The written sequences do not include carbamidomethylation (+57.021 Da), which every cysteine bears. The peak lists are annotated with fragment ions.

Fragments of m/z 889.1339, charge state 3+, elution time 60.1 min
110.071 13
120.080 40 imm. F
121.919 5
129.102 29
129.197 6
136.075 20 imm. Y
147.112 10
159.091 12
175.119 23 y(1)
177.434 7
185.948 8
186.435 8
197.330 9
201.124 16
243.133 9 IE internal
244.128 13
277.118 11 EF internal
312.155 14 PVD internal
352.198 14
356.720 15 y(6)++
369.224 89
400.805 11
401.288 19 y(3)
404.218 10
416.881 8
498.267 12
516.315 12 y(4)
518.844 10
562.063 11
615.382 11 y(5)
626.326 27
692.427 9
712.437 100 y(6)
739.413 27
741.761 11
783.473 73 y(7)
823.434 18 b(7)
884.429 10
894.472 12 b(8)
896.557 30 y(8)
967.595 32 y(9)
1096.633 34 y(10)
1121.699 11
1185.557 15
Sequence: AKAYEFLANGFEDIEALAPVDILR (fairly high, 90%)
Explained intensity: 54%
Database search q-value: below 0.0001
Observed mass: 2664.380 Da
Residues the ladder does not order: A1-L7, N9-I14

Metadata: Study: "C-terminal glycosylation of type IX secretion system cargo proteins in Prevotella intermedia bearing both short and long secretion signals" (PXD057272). Taxon: Prevotella intermedia ATCC 25611 = DSM 20706. Conditions of this sample: strain: ATCC 25611; medium: brain-heart infusion and tryptic soy broth with hemin, vitamin K and cysteine; time: 24 h growth. The protease here was trypsin. The data come from Orbitrap Fusion Lumos.